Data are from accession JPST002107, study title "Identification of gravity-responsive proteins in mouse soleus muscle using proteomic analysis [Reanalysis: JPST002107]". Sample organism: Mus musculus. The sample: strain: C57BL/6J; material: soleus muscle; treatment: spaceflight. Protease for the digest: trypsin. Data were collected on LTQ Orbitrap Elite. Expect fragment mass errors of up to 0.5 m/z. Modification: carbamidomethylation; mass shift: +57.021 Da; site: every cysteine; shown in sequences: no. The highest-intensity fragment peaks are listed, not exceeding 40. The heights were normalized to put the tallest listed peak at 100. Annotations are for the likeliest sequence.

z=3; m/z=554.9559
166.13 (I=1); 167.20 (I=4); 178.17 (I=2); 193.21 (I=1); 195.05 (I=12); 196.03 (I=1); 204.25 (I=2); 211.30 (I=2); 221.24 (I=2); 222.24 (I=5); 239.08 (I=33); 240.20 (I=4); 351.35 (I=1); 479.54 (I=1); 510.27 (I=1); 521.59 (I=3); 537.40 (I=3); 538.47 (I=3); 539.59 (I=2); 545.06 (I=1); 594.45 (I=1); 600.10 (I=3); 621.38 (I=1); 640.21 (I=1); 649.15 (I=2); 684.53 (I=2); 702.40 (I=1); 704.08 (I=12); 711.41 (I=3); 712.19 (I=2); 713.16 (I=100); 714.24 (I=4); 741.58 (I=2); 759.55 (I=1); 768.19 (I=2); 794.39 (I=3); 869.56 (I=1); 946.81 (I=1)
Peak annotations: no ion series assigned
Sequence: none found